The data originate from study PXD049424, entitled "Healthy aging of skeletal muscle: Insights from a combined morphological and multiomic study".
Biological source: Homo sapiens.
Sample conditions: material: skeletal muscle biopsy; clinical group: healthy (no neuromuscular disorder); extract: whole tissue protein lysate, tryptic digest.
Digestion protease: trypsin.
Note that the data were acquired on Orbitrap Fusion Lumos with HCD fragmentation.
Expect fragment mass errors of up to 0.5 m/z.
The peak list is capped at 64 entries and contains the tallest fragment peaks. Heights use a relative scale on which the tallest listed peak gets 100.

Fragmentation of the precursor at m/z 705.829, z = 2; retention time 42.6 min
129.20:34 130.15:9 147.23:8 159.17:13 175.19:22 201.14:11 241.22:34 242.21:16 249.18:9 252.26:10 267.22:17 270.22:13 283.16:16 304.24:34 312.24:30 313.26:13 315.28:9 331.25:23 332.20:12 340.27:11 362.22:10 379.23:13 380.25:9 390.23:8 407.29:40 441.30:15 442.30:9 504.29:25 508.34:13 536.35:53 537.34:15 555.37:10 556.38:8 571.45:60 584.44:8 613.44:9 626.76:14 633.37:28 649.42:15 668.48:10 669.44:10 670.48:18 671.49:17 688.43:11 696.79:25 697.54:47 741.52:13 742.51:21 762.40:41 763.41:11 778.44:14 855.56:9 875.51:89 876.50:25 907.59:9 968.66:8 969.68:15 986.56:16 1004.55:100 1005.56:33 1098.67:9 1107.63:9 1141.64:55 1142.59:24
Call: (+27.99)-LQHELEEAEER (low, 45%); alternatively (+27.99)-IQHELEEAEER (low, 45%)
Leucine and isoleucine cannot be told apart here.
Measured neutral mass: 1409.643 Da
Fragment annotation (top candidate): y(1)+ at 175.19; b(2)-H2O+ at 252.26; b(2)+ at 270.22; y(2)+ at 304.24; a(3)+ at 379.23; b(3)-NH3+ at 390.23; b(3)+ at 407.29; y(4)+ at 504.29; a(4)+ at 508.34; b(4)+ at 536.35; b(4)+ M+1 at 537.34; y(9)++ at 571.45; y(5)+ at 633.37; b(5)+ at 649.42; p-H2O++ at 696.79; y(6)+ at 762.40; y(6)+ M+1 at 763.41; b(6)+ at 778.44; y(7)+ at 875.51; y(7)+ M+1 at 876.50; b(7)+ at 907.59; y(8)-H2O+ at 986.56; y(8)+ at 1004.55; y(8)+ M+1 at 1005.56; b(9)+ at 1107.63; y(9)+ at 1141.64; y(9)+ M+1 at 1142.59